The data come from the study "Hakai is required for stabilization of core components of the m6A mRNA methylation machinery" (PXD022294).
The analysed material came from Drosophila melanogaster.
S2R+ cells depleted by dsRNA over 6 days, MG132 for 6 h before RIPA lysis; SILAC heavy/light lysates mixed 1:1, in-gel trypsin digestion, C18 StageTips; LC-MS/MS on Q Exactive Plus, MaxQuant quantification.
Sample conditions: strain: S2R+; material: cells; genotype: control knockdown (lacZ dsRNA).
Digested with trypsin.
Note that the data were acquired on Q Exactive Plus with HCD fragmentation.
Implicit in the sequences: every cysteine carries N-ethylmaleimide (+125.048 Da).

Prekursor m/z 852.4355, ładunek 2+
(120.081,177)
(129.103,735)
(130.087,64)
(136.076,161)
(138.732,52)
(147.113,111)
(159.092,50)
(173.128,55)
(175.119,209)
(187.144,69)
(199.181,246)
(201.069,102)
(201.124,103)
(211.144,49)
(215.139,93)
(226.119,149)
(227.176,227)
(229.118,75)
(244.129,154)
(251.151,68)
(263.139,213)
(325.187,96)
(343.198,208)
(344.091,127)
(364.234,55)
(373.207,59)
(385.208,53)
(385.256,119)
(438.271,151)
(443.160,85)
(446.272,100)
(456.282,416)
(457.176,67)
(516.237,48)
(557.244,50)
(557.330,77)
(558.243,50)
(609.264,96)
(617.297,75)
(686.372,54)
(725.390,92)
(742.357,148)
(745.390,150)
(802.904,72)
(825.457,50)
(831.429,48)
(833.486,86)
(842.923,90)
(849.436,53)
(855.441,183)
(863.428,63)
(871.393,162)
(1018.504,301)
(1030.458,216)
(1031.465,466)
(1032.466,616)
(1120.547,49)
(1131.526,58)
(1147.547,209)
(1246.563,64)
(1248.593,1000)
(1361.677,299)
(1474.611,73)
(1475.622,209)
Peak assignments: 175.119 y1 +R; 385.256 y3 +PL; 742.357 y5 +CE; 855.441 y6 +L; 1018.504 y7 +Y; 1147.547 y8 +E; 1248.593 y9 +T; 1361.677 y10 +I; 745.390 y11 2+ +K; 802.904 y12 2+ +D; 343.198 b3 +VDK; 456.282 b4 +I; 557.330 b5 +T; 686.372 b6 +E; 849.436 b7 +Y; 325.187 b3-H2O; 438.271 b4-H2O; 831.429 b7-H2O; 136.076 imm Y
Sequence: VDKITEYLCEPLR
Match confidence: almost certain
Chemical formula: C76H122N18O24S
Mass error: -2.1 ppm
Matched intensity: 40%
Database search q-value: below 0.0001
Order not fixed by the main ion series: C9-E10, P11-L12